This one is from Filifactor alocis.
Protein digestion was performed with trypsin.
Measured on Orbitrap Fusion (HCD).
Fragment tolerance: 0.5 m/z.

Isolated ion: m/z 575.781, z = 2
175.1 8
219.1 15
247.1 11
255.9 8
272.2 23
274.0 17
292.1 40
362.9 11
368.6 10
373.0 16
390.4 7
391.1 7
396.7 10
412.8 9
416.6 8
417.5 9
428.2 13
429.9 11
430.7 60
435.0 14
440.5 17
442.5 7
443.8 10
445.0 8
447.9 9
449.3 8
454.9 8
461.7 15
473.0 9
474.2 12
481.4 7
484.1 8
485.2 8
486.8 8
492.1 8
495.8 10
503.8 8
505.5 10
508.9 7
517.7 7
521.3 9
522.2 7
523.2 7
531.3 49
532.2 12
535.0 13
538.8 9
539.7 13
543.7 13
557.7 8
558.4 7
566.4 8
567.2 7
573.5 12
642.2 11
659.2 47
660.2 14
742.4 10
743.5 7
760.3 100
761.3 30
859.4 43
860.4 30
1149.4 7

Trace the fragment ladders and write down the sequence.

Precursor m/z = 575.781, charge = 2+, neutral mass = 1149.547 Da.

y series, reading in from the C-terminus, initial value water plus a proton (19.018):
y1 175.1: +156.1 = R
y2 272.2: +97.1 = P
y4 474.2: +202.0 = possibly A + M, or D + S, or T + T (order not shown)
y5 531.3: +57.1 = G
y6 659.2: +127.9 = K/Q
y7 760.3: +101.1 = T
y8 859.4: +99.1 = V
The whole peptide (MH+) lies 291.2 above the last y ion, matching possibly C(+57.02) + M, or K/Q + Y (order not shown)

Starting from a proton (1.007), the b series reads from the N-terminus:
b? 292.1: +291.1 = possibly C(+57.02) + M, or K/Q + Y (order not shown)
b? 391.1: +99.0 = V
b? 492.1: +101.0 = T

The steps fix <291.1>VT(K/Q)G<202.0>PR, where a mass stands for residues that they leave open.

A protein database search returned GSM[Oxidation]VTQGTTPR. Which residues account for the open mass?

- GSM[Oxidation]: calculated 291.089, observed 291.1
- TT: calculated 202.095, observed 202.0
The whole peptide comes to 1149.545 Da, against 1149.547 measured.

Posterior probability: 99%
Assignments:
y1 175.1
y2 272.2
b3-H2O 274.0
b3 292.1
y3 or b4-H2O 373.0
b4 391.1
y8++ 430.7
y4 474.2
b5 492.1
y9++ 503.8
y5 531.3
y5 iso1 532.2
y6-NH3 642.2
y6 659.2
y7 760.3
y8 859.4
y8 iso1 860.4